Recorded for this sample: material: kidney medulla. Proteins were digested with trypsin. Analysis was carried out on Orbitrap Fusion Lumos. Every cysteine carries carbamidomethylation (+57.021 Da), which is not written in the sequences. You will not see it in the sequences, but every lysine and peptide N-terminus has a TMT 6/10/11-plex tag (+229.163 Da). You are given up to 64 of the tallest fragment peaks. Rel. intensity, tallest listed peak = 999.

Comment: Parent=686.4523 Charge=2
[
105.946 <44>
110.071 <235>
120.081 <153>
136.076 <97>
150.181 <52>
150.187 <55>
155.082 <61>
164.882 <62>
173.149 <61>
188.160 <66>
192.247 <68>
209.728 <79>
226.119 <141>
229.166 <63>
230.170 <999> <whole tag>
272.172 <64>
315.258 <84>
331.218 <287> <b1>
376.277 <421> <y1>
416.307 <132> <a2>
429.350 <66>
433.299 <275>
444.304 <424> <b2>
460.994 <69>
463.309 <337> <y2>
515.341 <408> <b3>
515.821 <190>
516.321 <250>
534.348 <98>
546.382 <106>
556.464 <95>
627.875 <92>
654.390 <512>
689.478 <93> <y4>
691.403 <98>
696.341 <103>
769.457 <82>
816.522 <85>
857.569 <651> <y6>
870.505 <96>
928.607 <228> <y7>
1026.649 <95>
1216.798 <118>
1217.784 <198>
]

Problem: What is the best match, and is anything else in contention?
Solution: TIAPALISK
Reliability: 99%

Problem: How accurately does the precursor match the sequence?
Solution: Expected m/z 686.4524; deviation -0.2 ppm.

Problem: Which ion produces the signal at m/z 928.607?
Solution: The peak at m/z 928.607 is y7: the last 7 residues (APALISK), charge 1+.